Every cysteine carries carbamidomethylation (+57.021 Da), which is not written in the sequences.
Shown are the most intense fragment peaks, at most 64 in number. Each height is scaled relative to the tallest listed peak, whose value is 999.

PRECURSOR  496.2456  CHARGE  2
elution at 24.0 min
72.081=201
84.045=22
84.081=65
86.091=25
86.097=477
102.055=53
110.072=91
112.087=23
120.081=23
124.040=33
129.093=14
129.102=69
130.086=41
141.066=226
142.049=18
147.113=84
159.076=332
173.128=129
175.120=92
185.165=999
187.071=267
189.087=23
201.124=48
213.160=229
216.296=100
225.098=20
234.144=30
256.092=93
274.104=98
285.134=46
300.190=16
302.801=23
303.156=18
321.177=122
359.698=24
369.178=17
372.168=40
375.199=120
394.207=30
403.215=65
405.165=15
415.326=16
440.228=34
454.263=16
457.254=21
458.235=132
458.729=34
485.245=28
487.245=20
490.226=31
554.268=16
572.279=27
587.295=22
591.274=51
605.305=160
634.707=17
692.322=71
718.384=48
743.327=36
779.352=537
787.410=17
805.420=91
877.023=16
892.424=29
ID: GESLFHSSK
Reliability: near certain, 99%
Formula: C43H66N12O15
Backbone bonds with an ion: 7 of 8
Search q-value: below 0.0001
Observed mass: 990.477 Da
Stretches of unproven order: G1-E2
Identified fragments:
72.081=201 [n/a]
84.045=22 [Imm-E-H2O]
84.081=65 [Imm-K-NH3]
86.091=25 [n/a]
86.097=477 [Imm-L/I]
102.055=53 [Imm-E]
110.072=91 [Imm-H]
112.087=23 [n/a]
120.081=23 [Imm-F]
124.040=33 [n/a]
129.093=14 [n/a]
129.102=69 [y1-H2O]
130.086=41 [y1-NH3]
141.066=226 [n/a]
142.049=18 [n/a]
147.113=84 [y1]
159.076=332 [a2]
173.128=129 [n/a]
175.120=92 [n/a]
185.165=999 [n/a]
187.071=267 [b2]
189.087=23 [n/a]
201.124=48 [n/a]
213.160=229 [n/a]
216.296=100 [n/a]
225.098=20 [n/a]
234.144=30 [y2]
256.092=93 [b3-H2O]
274.104=98 [b3]
285.134=46 [n/a]
300.190=16 [n/a]
302.801=23 [n/a]
303.156=18 [y5 2+]
321.177=122 [y3]
359.698=24 [y6 2+]
369.178=17 [b4-H2O]
372.168=40 [FHS internal]
375.199=120 [n/a]
394.207=30 [y7-H2O 2+]
403.215=65 [y7 2+]
405.165=15 [n/a]
415.326=16 [n/a]
440.228=34 [y4-H2O]
454.263=16 [n/a]
457.254=21 [n/a]
458.235=132 [y4]
458.729=34 [y8-H2O 2+]
485.245=28 [n/a]
487.245=20 [precursor-H2O 2+]
490.226=31 [n/a]
554.268=16 [n/a]
572.279=27 [n/a]
587.295=22 [y5-H2O]
591.274=51 [n/a]
605.305=160 [y5]
634.707=17 [n/a]
692.322=71 [n/a]
718.384=48 [y6]
743.327=36 [n/a]
779.352=537 [n/a]
787.410=17 [y7-H2O]
805.420=91 [y7]
877.023=16 [n/a]
892.424=29 [n/a]

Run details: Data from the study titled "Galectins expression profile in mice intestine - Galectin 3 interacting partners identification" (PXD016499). Taxonomy: Mus musculus. Experimental condition: strain: C57BL/6; material: jejunum enterocytes. The digesting enzyme was trypsin. The data were collected using HCD fragmentation.